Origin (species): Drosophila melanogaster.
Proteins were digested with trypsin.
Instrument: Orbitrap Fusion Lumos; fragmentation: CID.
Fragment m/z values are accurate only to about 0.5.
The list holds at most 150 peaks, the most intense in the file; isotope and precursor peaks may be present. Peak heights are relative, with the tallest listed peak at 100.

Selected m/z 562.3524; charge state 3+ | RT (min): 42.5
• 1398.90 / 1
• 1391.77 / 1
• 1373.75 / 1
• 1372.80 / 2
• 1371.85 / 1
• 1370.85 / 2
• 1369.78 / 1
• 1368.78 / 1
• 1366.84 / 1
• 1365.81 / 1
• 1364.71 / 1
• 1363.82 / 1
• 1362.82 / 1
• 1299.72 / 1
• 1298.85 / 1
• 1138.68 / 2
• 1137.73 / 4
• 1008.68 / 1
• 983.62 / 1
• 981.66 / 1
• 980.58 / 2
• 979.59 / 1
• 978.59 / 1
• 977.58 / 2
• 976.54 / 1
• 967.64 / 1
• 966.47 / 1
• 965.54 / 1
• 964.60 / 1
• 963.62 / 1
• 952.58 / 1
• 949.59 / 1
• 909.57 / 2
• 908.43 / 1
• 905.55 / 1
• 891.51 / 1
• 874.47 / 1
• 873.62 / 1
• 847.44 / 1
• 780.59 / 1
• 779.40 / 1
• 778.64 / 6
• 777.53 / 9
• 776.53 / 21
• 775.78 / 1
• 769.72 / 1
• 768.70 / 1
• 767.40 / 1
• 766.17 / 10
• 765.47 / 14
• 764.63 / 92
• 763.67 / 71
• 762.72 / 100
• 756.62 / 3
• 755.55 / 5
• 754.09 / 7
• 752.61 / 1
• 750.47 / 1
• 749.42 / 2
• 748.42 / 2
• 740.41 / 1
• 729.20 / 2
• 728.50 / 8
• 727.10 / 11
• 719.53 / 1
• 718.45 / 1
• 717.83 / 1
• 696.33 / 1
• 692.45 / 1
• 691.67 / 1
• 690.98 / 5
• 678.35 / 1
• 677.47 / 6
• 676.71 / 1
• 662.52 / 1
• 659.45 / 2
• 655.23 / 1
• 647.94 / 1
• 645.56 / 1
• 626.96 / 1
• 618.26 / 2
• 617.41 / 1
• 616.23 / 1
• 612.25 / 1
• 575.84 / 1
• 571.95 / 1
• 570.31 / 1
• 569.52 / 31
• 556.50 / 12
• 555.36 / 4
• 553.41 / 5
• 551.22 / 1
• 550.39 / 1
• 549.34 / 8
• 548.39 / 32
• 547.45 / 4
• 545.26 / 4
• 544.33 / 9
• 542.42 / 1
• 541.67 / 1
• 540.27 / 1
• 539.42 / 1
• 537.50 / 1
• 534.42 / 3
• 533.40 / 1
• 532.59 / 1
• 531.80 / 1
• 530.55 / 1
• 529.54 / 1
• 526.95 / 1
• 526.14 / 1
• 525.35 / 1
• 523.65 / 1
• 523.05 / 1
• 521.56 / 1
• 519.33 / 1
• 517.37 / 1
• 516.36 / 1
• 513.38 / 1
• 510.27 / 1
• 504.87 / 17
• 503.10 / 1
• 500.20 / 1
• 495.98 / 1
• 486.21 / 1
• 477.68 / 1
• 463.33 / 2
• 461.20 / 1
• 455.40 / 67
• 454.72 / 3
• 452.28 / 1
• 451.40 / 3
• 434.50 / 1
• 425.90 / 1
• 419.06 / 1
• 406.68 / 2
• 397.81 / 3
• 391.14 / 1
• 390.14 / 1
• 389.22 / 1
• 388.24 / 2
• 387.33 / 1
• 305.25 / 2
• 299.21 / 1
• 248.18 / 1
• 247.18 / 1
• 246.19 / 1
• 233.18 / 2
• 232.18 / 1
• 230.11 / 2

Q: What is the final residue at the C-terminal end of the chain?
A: K, lysine.

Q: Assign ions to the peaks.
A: y1 +K(+304.21) (451.40), y2 +P (548.39), y3 +E (677.47), y4 +V (776.53), b2²⁺ +(+304.21)-GK(+304.21) (397.81), b3 +D (909.57), b3²⁺ (455.40), b4²⁺ +V (504.87), b5 +E (1137.73), b5²⁺ (569.52), y3-H2O (659.45), precursor-H2O³⁺ (556.50), y1 13C (452.28), y2 13C (549.34), y3 13C (678.35), y4 13C (777.53), b5 13C (1138.68)

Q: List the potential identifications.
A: {"(+304.21)-GK(+304.21)DVEPK(+304.21)": 0.99}

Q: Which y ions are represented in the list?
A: y1, y2, y3 and y4.